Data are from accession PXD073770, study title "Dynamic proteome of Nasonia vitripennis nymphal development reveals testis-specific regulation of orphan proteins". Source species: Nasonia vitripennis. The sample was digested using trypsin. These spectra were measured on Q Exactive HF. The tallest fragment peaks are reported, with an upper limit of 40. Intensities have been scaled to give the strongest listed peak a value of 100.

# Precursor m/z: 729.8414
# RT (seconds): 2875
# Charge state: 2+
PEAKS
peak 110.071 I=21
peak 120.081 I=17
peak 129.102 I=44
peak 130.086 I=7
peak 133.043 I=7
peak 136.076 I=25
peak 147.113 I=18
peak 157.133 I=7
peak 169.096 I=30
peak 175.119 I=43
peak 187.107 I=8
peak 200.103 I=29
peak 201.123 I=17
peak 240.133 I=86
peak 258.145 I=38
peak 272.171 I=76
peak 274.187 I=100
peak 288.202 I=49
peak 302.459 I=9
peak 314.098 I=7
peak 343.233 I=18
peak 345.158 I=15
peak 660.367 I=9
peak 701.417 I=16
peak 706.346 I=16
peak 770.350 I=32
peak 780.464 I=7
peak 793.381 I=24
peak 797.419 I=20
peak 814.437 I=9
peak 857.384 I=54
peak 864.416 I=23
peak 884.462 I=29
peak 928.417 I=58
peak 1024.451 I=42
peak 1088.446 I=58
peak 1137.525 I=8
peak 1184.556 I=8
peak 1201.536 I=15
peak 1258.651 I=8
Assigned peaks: y1 +R at 175.119 | y2 +I at 288.202 | y6 at 770.350 | y7 +S at 857.384 | y8 +A at 928.417 | y9 +C(cam) at 1088.446 | y10 +L at 1201.536 | b2 +VS at 187.107 | b3 +A at 258.145 | y7-CH4SO at 793.381 | y8-CH4SO at 864.416 | y9-CH4SO at 1024.451 | b2-H2O at 169.096 | b3-H2O at 240.133 | int(ALC(cam)) at 345.158 | immonium C(cam) at 133.043 | immonium Y at 136.076
Top candidate: VSALC(cam)ASGYM(ox)DIR, probability 99%
Calculated monoisotopic mass: 1457.6643 Da
Error: +2.7 ppm
Matched intensity: 55%
Bonds covered: 8 of 12
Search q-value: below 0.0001
Protein's organism: Nasonia vitripennis